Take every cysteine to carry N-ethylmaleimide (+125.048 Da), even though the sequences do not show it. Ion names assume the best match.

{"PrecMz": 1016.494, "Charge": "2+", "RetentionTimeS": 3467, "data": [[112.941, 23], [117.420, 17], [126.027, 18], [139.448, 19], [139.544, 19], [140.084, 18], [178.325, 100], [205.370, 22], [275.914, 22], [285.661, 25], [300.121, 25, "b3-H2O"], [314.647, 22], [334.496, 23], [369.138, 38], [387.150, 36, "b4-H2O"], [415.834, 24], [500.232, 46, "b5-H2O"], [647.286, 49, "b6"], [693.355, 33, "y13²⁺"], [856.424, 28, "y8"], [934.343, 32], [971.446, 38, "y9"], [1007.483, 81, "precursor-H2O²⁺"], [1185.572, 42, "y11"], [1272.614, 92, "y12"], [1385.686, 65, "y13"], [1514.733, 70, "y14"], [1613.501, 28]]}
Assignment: [Acetyl]-SSTSIELSTLDHTSTAPSR 0.90
Theoretical neutral mass: 2030.9756 Da
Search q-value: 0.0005
Protein: BY PROTMAP: gi|472585679|gb|EMS23230.1| MFS transporter, monocarboxylic acid transporter [Rhodosporidium toruloides NP11] gi|647400634|emb|CDR46293.1| RHTO0S12e02498g1_1 [Rhodosporidium toruloides] (FGENESH: predicted gene_14.162, A0A0K3CU22)
Position in protein: 2-20
Organism: Rhodotorula toruloides
Precursor neutral mass: 2030.973 Da
Residues whose order the peaks leave open: S1-I5, T9-L10, H12-R19

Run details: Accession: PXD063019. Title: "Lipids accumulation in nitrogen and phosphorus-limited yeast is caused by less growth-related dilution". Species listed for the study: Yarrowia lipolytica and Rhodotorula toruloides. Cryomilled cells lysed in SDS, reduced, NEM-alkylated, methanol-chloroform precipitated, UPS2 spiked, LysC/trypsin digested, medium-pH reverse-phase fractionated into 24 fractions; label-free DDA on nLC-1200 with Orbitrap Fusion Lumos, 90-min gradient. Conditions of this sample: strain: IFO0880; material: cells; method: label-free data-dependent acquisition, Orbitrap Fusion Lumos. Proteins were cut into peptides with trypsin. Fragmented by HCD.